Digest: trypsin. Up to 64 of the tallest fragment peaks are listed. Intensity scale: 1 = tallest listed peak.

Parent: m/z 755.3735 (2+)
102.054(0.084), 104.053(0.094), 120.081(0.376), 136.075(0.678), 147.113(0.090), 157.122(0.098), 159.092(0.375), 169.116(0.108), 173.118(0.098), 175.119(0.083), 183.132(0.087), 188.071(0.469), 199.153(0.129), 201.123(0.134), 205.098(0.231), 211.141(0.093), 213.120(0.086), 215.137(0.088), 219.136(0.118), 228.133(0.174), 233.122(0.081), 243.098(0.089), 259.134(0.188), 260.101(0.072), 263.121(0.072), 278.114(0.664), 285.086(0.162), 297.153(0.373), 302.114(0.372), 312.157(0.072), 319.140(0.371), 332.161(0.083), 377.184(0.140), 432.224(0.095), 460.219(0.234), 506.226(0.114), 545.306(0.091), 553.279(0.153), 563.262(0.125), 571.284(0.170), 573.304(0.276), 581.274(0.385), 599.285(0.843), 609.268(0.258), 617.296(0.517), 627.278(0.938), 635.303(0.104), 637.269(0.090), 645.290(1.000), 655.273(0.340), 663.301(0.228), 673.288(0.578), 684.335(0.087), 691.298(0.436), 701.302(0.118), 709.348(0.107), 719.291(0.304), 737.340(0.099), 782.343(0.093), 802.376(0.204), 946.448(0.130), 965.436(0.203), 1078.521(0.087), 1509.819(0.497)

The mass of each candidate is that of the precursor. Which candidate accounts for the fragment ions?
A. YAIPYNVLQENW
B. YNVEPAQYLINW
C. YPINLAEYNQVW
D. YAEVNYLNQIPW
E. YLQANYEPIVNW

YNVEPAQYLINW, candidate B.

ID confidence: 99%
What each peak is:
102.054: imm. E
136.075: imm. Y
159.092: imm. W
205.098: y1
260.101: b2-H2O
278.114: b2
302.114: y2-NH3
319.140: y2
377.184: b3
432.224: y3
460.219: internal PAQY
506.226: b4
545.306: y4
573.304: internal PAQYL
802.376: b7
965.436: b8
1078.521: b9